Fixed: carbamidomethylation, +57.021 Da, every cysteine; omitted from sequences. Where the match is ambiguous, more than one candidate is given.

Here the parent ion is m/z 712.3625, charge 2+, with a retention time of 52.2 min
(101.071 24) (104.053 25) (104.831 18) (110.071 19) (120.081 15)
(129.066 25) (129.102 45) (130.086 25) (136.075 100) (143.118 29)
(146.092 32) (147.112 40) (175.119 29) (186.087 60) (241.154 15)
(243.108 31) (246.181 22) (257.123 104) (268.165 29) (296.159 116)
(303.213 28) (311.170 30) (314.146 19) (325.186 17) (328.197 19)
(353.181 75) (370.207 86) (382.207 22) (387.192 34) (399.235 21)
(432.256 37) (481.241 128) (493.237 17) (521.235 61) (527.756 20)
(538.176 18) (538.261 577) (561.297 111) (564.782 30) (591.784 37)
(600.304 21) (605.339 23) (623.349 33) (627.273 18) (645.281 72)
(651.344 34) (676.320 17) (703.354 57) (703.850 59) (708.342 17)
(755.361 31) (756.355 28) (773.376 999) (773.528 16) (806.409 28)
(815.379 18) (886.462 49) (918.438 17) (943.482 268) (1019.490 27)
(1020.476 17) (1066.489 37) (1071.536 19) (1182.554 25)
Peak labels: 147.112 -> y1; 303.213 -> y2; 432.256 -> y3; 561.297 -> y4; 676.320 -> y5; 773.376 -> y6; 387.192 -> y6^2; 886.462 -> y7; 943.482 -> y8; 1071.536 -> y9; 564.782 -> y10^2; 600.304 -> y11^2; 296.159 -> b3; 353.181 -> b4; 481.241 -> b5; 538.261 -> b6; 651.344 -> b7; 129.102 -> y1-18; 130.086 -> y1-17; 755.361 -> y6-18; 756.355 -> y6-17; 527.756 -> y9-17^2; 591.784 -> y11-17^2; 521.235 -> b6-17; 268.165 -> a3; 325.186 -> a4; 623.349 -> a7; 703.354 -> precursor-18^2; 703.850 -> precursor-17^2; 129.066 -> int AG; 186.087 -> int GQ; 243.108 -> int GQG; 257.123 -> int AGQ; 314.146 -> int AGQG; 370.207 -> int LAGQ; 627.273 -> int PDEER; 101.071 -> Imm-Q
Sequences that fit:
  [Gln->pyro-Glu]-QLAGQGIPDEERK, probability 0.99
Modifications: cyclisation to pyroglutamate on the N-terminus; Chemical formula: C60H98N18O22; Precursor mass error: +0.1 ppm; Matched intensity: 82%; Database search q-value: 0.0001; From protein: Selenoprotein O (AXG93_4776s1120, A0A176VSA8); Residues: 592-604; Organism: Marchantia polymorpha; Measured neutral mass: 1422.710 Da; Order not shown by the fragments: Q1-L2

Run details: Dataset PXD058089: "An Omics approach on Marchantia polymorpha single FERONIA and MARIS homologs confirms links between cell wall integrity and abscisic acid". The sample analysed here came from Marchantia polymorpha. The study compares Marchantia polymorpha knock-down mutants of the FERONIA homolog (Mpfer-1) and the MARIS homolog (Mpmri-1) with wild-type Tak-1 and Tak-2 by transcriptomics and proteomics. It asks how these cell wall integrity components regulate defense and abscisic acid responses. The sample: run type: fraction series; material: thallus with rhizoids; pooled conditions: Tak-1, Tak-2, Mpfer-1, Mpmri-1; extract: strong cation exchange fractionation; fraction: SCX fraction 7. enzyme=trypsin. The instrument was Q Exactive Plus, and the fragmentation method was HCD.